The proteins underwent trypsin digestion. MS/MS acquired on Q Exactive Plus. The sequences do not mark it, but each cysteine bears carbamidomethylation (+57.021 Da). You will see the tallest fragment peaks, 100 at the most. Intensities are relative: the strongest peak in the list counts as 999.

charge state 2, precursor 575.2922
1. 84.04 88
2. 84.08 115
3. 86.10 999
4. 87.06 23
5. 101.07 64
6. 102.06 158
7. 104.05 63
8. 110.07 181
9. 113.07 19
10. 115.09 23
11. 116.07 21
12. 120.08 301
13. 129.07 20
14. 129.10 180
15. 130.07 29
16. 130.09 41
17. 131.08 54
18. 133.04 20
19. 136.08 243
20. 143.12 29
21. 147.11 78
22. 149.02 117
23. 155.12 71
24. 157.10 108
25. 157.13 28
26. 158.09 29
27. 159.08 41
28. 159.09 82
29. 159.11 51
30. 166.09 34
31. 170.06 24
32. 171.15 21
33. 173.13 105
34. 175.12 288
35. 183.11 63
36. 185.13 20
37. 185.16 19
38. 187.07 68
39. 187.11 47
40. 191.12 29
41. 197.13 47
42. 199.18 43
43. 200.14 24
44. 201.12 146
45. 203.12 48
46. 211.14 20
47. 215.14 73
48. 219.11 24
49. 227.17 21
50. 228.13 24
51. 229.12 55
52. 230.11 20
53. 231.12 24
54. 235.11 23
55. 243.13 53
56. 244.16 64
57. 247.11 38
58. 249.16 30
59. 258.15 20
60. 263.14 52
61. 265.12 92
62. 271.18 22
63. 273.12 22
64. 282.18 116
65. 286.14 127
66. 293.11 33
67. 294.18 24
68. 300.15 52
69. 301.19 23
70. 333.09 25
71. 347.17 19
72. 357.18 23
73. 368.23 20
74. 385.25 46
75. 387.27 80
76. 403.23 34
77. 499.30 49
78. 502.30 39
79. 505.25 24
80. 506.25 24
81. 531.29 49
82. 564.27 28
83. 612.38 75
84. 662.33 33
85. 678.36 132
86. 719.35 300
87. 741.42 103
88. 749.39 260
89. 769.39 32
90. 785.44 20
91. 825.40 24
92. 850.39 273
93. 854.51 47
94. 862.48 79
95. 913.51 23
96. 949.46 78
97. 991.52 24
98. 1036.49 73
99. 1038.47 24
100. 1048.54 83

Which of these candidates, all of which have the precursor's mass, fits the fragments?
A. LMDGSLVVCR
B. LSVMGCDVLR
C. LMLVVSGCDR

LSVMGCDVLR, candidate B. Tally of matched b and y ions: 2 for A, 9 for B and 2 for C.

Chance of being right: 99%
Annotated peaks:
- 86.10: imm. L/I
- 104.05: imm. M
- 133.04: imm. C(cam)
- 158.09: y1-NH3
- 173.13: a2
- 175.12: y1
- 183.11: b2-H2O
- 201.12: b2
- 271.18: y2-NH3
- 282.18: b3-H2O
- 333.09: int GCD
- 387.27: y3
- 502.30: y4
- 662.33: y5
- 719.35: y6
- 850.39: y7
- 949.46: y8
- 1036.49: y9